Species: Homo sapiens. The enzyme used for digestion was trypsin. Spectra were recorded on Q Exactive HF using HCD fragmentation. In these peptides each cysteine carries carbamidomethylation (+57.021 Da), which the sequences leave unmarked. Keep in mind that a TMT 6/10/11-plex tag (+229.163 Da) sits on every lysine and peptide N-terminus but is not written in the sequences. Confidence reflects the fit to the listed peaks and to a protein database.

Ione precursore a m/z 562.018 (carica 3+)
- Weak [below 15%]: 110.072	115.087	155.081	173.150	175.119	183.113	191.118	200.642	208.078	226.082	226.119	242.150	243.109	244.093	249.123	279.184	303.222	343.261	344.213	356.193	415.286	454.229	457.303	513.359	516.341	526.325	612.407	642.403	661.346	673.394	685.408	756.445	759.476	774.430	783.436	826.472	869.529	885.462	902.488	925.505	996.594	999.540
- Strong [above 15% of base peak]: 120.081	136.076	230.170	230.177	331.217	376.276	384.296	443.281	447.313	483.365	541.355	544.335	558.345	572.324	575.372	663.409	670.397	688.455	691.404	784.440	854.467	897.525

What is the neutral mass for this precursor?
A neutral mass of 1683.032 Da follows from (m/z − 1.00728) × 3.

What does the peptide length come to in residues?
The peptide is 11 residues long.

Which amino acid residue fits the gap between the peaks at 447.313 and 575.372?
Subtraction gives 128.059, which matches the residue mass of glutamine (Q) (128.059).

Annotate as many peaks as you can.
376.276 y(1), 447.313 y(2), 575.372 y(3), 688.455 y(4), 331.217 b(1), 541.355 b(3), 670.397 b(4), 784.440 b(5), 897.525 b(6), 996.594 b(7), 558.345 y(3)-17, 303.222 a(1), 513.359 a(3), 642.403 a(4), 756.445 a(5), 869.529 a(6), 454.229 internal-PLEN, 230.170 whole tag

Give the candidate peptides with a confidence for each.
TPLENLVLQAK
Confidence: very high, 99%
Not ruled out: none

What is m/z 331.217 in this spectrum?
What appears at m/z 331.217 is b(1), namely the first residue (T), charge 1+.

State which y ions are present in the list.
y1, y2, y3 and y4.

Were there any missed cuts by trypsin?
None present.

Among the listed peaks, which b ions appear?
b1, b3, b4, b5, b6 and b7.